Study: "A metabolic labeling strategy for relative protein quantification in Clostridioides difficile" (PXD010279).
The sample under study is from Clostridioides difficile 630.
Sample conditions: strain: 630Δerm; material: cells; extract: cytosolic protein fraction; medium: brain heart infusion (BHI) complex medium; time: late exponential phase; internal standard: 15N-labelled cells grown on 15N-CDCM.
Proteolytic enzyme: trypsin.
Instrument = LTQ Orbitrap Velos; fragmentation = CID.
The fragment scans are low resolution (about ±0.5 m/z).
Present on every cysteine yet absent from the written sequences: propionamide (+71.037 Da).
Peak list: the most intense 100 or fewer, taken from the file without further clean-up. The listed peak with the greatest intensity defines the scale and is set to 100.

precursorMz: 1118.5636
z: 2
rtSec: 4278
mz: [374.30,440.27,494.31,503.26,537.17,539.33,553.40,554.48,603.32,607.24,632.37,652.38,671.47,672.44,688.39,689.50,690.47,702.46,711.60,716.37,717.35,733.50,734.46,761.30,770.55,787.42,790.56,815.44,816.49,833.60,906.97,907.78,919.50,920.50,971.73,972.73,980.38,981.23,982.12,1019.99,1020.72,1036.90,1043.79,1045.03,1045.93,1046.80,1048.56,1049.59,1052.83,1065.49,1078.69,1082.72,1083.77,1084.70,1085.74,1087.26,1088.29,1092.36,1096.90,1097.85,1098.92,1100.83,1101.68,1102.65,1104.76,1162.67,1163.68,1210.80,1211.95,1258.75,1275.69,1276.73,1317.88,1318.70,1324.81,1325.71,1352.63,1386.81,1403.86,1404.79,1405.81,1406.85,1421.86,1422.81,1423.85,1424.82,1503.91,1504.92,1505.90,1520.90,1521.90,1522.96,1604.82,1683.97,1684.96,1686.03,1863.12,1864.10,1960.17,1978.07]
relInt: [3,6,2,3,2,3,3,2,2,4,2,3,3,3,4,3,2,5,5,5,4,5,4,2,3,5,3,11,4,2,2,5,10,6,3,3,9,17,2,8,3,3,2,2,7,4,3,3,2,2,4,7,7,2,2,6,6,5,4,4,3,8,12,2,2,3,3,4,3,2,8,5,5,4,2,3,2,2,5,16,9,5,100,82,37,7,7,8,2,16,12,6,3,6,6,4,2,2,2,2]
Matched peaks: y3 at 374.30, y4 at 503.26, b4 at 553.40, y5 at 632.37, a5 at 688.39, y6 at 733.50, a6 at 787.42, b6 at 815.44, b6 isotope at 816.49, y8 at 919.50, y8 isotope at 920.50, y16(2+) or b16-18(2+) at 980.38, y9 at 1082.72, y10 at 1210.80, y10 isotope at 1211.95, b10 at 1317.88, b10 isotope at 1318.70, y11 at 1324.81, b11-18 at 1386.81, y12-18 at 1403.86, b11 at 1404.79, b11 isotope at 1405.81, y12 at 1421.86, y12 isotope at 1422.81, y13 at 1520.90, y13 isotope at 1521.90, b13 at 1604.82, y14 at 1683.97, y14 isotope at 1684.96, b15 at 1863.12, b15 isotope at 1864.10
Sequences that fit:
1. YIFEYVPNKYSVTEENLK (confidence 0.99)
PTMs: none | Formula: C105H154N22O32 | Monoisotopic mass: 2235.1100 Da | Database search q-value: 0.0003 | Source protein: Oxidative stress glutamate synthase (CD630_08280, Q18A21) | Location: 205-222 | Neutral mass: 2235.113 Da | Residues whose order the peaks leave open: Y1-E4, N16-K18